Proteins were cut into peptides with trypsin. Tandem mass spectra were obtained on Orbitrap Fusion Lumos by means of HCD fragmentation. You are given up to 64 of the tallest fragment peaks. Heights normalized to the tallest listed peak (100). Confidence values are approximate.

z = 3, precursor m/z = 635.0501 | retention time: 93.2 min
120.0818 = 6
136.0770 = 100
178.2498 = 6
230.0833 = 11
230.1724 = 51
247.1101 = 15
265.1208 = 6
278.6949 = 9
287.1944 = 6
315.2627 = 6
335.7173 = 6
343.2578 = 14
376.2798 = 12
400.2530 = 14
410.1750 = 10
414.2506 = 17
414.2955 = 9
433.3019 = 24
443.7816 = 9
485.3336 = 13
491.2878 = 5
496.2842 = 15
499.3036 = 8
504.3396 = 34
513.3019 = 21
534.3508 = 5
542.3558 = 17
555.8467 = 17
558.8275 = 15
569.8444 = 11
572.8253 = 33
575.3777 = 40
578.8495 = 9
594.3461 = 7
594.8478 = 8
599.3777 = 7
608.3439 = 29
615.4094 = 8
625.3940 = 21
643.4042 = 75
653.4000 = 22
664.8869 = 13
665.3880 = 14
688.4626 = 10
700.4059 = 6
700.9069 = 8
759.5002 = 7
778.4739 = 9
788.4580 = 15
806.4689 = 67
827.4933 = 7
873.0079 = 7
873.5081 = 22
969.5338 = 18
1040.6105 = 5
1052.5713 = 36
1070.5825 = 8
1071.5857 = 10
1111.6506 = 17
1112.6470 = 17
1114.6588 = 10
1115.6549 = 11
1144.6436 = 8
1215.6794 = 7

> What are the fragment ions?
- 120.0818: Imm-F
- 230.1724: tag ion
- 278.6949: b3^2
- 287.1944: b1
- 335.7173: b4^2
- 376.2798: y1
- 433.3019: y2
- 504.3396: y3
- 572.8253: b8^2
- 575.3777: y4
- 608.3439: b9^2
- 653.4000: b4-17
- 664.8869: b10^2
- 665.3880: b10^2+i
- 688.4626: y5
- 700.4059: b11^2
- 700.9069: b11^2+i
- 759.5002: y6
- 1144.6436: b8
- 1215.6794: b9

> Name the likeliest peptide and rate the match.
{"[+229.1629]-GIRNPFTEALAAGK[+229.1629]": "99%"}

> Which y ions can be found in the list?
y1, y2, y3, y4, y5 and y6.

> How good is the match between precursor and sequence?
Error in ppm: +10.1 (calculated m/z 635.0437).

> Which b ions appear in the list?
b1, b3, b4, b8, b9, b10 and b11.